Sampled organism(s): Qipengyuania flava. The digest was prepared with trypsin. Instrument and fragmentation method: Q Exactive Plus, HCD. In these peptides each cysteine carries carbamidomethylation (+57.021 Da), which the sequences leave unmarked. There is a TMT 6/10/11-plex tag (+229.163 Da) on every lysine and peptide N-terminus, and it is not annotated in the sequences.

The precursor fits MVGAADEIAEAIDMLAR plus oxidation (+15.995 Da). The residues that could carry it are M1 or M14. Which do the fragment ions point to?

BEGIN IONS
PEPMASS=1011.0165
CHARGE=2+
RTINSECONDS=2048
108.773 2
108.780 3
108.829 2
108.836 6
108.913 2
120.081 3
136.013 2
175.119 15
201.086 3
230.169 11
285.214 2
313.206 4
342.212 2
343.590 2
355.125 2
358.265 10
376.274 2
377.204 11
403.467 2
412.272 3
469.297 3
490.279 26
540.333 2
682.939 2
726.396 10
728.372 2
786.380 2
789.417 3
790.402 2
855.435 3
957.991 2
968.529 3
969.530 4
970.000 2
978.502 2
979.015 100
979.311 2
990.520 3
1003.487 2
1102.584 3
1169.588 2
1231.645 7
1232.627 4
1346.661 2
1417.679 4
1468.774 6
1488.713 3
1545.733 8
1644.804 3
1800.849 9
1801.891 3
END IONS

The site turns out to be M1: M(ox)VGAADEIAEAIDMLAR. Modification at M1 explains b1 at 377.204, y4 at 490.279 and y15 at 1545.733; modification at M14 does not.

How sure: confident
Peak annotations: y1 175.119; y4 490.279; y7 789.417; y10 1102.584; y11 1231.645; y12 1346.661; y13 1417.679; y14 1488.713; y15 1545.733; y16 1644.804; b1 377.204; b6 790.402; b10 1232.627; y3-NH3 342.212; b2-CH4SO 412.272; b3-CH4SO 469.297; b4-CH4SO 540.333; b6-CH4SO 726.396; b7-CH4SO 855.435; parent-CH4SO^2 979.015; tag ion 230.169